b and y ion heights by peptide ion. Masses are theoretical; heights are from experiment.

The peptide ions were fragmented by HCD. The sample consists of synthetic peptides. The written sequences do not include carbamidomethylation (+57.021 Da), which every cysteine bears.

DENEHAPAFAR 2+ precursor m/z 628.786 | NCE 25
> 175.119:11 (y1)
> 245.077:9 (b2)
> 246.156:5 (y2)
> 359.120:11 (b3)
> 385.209:28 (y7++)
> 393.224:3 (y3)
> 449.730:9 (y8++)
> 464.262:3 (y4)
> 488.162:12 (b4)
> 506.752:40 (y9++)
> 561.314:100 (y5)
> 571.273:35 (y10++)
> 625.221:39 (b5)
> 632.352:72 (y6)
> 696.258:50 (b6)
> 769.410:41 (y7)
> 864.348:3 (b8)
> 898.453:7 (y8)
> 1011.417:4 (b9)
> 1012.496:4 (y9)
> 1082.454:4 (b10)

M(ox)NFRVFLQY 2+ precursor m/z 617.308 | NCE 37
> 182.081:57 (y1)
> 262.086:9 (b2)
> 283.131:23 (b4++)
> 310.140:10 (y2)
> 332.665:20 (b5++)
> 406.200:10 (b6++)
> 409.154:4 (b3)
> 462.742:4 (b7++)
> 565.255:36 (b4)
> 664.324:58 (b5)
> 811.392:100 (b6)
> 825.462:8 (y6)
> 924.476:54 (b7)
> 972.530:10 (y7)
> 1052.535:11 (b8)
> 1086.573:4 (y8)

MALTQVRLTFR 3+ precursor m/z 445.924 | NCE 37
> 175.119:35 (y1)
> 203.085:16 (b2)
> 316.169:1 (b3)
> 322.187:6 (y2)
> 346.714:3 (y5++)
> 396.248:5 (y6++)
> 423.235:9 (y3)
> 460.277:7 (y7++)
> 510.801:43 (y8++)
> 536.319:16 (y4)
> 567.343:72 (y9++)
> 602.862:100 (y10++)
> 692.420:1 (y5)
> 1020.595:1 (y8)

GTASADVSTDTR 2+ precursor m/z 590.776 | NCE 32
> 159.076:47 (b2)
> 175.119:7 (y1)
> 230.114:7 (b3)
> 276.167:99 (y2)
> 317.146:13 (b4)
> 339.674:1 (y6++)
> 388.183:5 (b5)
> 391.194:7 (y3)
> 397.188:1 (y7++)
> 432.707:1 (y8++)
> 476.223:1 (y9++)
> 492.241:17 (y4)
> 503.210:5 (b6)
> 511.741:1 (y10++)
> 579.273:100 (y5)
> 602.278:3 (b7)
> 678.342:59 (y6)
> 689.310:1 (b8)
> 793.369:91 (y7)
> 864.406:53 (y8)
> 905.385:1 (b10)
> 951.438:56 (y9)
> 1022.475:22 (y10)

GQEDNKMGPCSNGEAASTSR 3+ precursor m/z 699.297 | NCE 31
> 186.087:81 (b2)
> 315.130:11 (b3)
> 363.199:13 (y3)
> 450.231:34 (y4)
> 521.268:60 (y5)
> 592.305:100 (y6)
> 618.767:39 (y12++)
> 721.348:33 (y7)
> 778.369:75 (y8)
> 833.867:23 (y16++)
> 860.357:19 (b8)
> 891.381:31 (y17++)
> 892.412:60 (y9)
> 955.902:70 (y18++)
> 957.409:42 (b9)
> 979.444:31 (y10)
> 1293.549:24 (y13)

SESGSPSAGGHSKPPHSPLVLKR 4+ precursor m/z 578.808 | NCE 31
> 175.119:19 (y1)
> 217.082:84 (b2)
> 304.114:9 (b3)
> 363.255:8 (y6++)
> 572.353:23 (y10++)
> 590.004:10 (y17+++)
> 622.355:100 (y18+++)
> 651.366:17 (y19+++)
> 670.373:28 (y20+++)
> 679.917:7 (y12++)
> 699.383:98 (y21+++)
> 725.503:27 (y6)
> 742.398:5 (y22+++)
> 805.468:24 (y15++)
> 812.535:15 (y7)
> 840.986:8 (y16++)
> 884.502:13 (y17++)
> 933.029:17 (y18++)
> 1143.700:9 (y10)

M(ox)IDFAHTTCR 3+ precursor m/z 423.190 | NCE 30
> 175.119:16 (y1)
> 335.150:13 (y2)
> 337.656:44 (y5++)
> 373.174:22 (y6++)
> 436.197:38 (y3)
> 446.708:18 (y7++)
> 504.222:36 (y8++)
> 523.222:2 (b4)
> 537.245:100 (y4)
> 547.226:3 (b9++)
> 560.764:9 (y9++)
> 594.259:3 (b5)
> 674.304:36 (y5)
> 745.341:15 (y6)

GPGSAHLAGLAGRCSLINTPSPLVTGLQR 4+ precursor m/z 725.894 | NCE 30
> 155.081:16 (b2)
> 175.119:17 (y1)
> 212.103:4 (b3)
> 416.262:8 (y3)
> 442.272:100 (y8++)
> 464.898:5 (b15+++)
> 473.283:53 (y4)
> 507.231:11 (b6)
> 534.314:28 (y10++)
> 574.331:69 (y5)
> 578.302:5 (b18+++)
> 611.984:25 (b19+++)
> 620.315:14 (b7)
> 653.328:7 (b14++)
> 673.399:69 (y6)
> 691.352:16 (b8)
> 696.844:12 (b15++)
> 748.374:7 (b9)
> 753.386:64 (b16++)
> 809.928:55 (b17++)
> 810.097:5 (b25+++)
> 861.458:16 (b10)
> 866.949:67 (b18++)
> 878.475:8 (y16++)
> 883.536:85 (y8)
> 909.485:18 (b28+++)
> 917.473:54 (b19++)
> 965.999:9 (b20++)
> 970.568:24 (y9)
> 1009.515:30 (b21++)
> 1067.621:47 (y10)
> 1114.584:10 (b23++)

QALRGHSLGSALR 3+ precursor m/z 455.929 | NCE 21
> 175.119:8 (y1)
> 200.103:6 (b2)
> 332.188:27 (b6++)
> 352.208:6 (y7++)
> 375.704:41 (b7++)
> 432.246:32 (b8++)
> 446.272:11 (y4)
> 460.757:10 (b9++)
> 503.294:100 (y5)
> 527.299:4 (y10++)
> 539.791:4 (b11++)
> 583.841:42 (y11++)
> 596.333:4 (b12++)
> 616.378:34 (y6)
> 619.360:19 (y12++)
> 663.369:18 (b6)
> 703.410:27 (y7)
> 750.401:5 (b7)

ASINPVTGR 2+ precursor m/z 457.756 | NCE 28
> 159.076:6 (b2)
> 175.119:2 (y1)
> 232.140:3 (y2)
> 265.158:16 (y5++)
> 272.160:3 (b3)
> 322.180:9 (y6++)
> 333.188:6 (y3)
> 378.722:4 (y7++)
> 386.203:7 (b4)
> 432.257:4 (y4)
> 529.309:100 (y5)
> 643.352:52 (y6)
> 756.436:8 (y7)
> 843.468:1 (y8)

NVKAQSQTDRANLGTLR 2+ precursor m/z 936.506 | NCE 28
> 175.119:47 (y1)
> 214.119:12 (b2)
> 288.203:4 (y2)
> 342.214:5 (b3)
> 413.251:13 (b4)
> 446.272:9 (y4)
> 450.772:6 (y8++)
> 541.309:9 (b5)
> 559.356:9 (y5)
> 622.839:4 (y11++)
> 628.341:4 (b6)
> 666.355:10 (y12++)
> 673.399:6 (y6)
> 730.384:6 (y13++)
> 744.436:19 (y7)
> 756.400:4 (b7)
> 792.908:6 (b15++)
> 829.950:9 (y15++)
> 849.450:9 (b16++)
> 879.484:3 (y16++)
> 900.537:100 (y8)
> 972.474:81 (b9)
> 1128.576:7 (b10)
> 1313.656:5 (b12)

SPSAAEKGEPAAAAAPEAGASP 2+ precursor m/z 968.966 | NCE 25
> 116.071:5 (y1)
> 185.092:2 (b2)
> 203.103:11 (y2)
> 331.161:2 (y4)
> 343.161:2 (b4)
> 402.198:7 (y5)
> 414.198:4 (b5)
> 531.241:1 (y6)
> 543.241:5 (b6)
> 584.286:15 (b13++)
> 619.804:17 (b14++)
> 628.294:68 (y7)
> 655.323:24 (b15++)
> 671.336:6 (b7)
> 699.331:17 (y8)
> 728.357:2 (b8)
> 768.370:10 (b17++)
> 770.368:5 (y9)
> 803.889:15 (b18++)
> 832.400:25 (b19++)
> 841.405:5 (y10)
> 857.400:38 (b9)
> 867.918:42 (b20++)
> 911.434:60 (b21++)
> 912.442:3 (y11)
> 1025.490:8 (b11)
> 1080.532:17 (y13)
> 1096.527:14 (b12)
> 1167.564:16 (b13)
> 1238.601:28 (b14)
> 1309.638:100 (b15)
> 1535.734:5 (b17)
> 1606.771:2 (b18)
> 1734.829:1 (b20)

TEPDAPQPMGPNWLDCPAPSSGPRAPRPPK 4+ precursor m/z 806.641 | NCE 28
> 231.098:14 (b2)
> 341.218:4 (y3)
> 416.239:2 (y12+++)
> 514.214:13 (b5)
> 525.612:6 (y15+++)
> 611.267:2 (b6)
> 623.854:18 (y12++)
> 659.373:6 (y13++)
> 707.899:100 (y14++)
> 734.041:4 (y20+++)
> 739.326:14 (b7)
> 753.048:7 (y21+++)
> 787.915:65 (y15++)
> 829.079:35 (y23+++)
> 845.428:79 (y16++)
> 901.970:35 (y17++)
> 904.116:2 (y25+++)
> 967.419:4 (b9)
> 995.010:14 (y18++)
> 998.488:2 (y28+++)
> 1024.440:2 (b10)
> 1052.031:4 (y19++)
> 1100.558:5 (y20++)
> 1129.068:9 (y21++)
> 1235.536:5 (b12)
> 1243.115:12 (y23++)
> 1421.615:3 (b13)

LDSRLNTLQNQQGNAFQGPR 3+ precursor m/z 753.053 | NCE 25
> 175.119:2 (y1)
> 229.118:3 (b2)
> 272.172:6 (y2)
> 329.193:37 (y3)
> 400.717:4 (b7++)
> 423.714:1 (y8++)
> 457.252:25 (y4)
> 457.259:25 (b8++)
> 472.251:5 (b4)
> 487.744:6 (y9++)
> 521.288:17 (b9++)
> 551.773:8 (y10++)
> 578.309:14 (b10++)
> 585.336:4 (b5)
> 604.320:36 (y5)
> 608.794:15 (y11++)
> 642.339:34 (b11++)
> 672.824:13 (y12++)
> 675.357:24 (y6)
> 699.378:13 (b6)
> 706.368:25 (b12++)
> 729.366:3 (y13++)
> 734.879:5 (b13++)
> 779.890:3 (y14++)
> 789.400:18 (y7)
> 791.900:4 (b14++)
> 800.426:24 (b7)
> 827.419:15 (b15++)
> 846.422:100 (y8)
> 893.453:2 (y16++)
> 900.953:4 (b16++)
> 913.510:45 (b8)
> 964.982:3 (b17++)
> 974.480:52 (y9)
> 993.493:2 (b18++)
> 1015.020:2 (y18++)
> 1041.569:42 (b9)
> 1072.533:1 (y19++)
> 1102.539:14 (y10)
> 1155.612:13 (b10)
> 1216.582:17 (y11)
> 1283.670:9 (b11)
> 1344.640:6 (y12)
> 1411.729:2 (b12)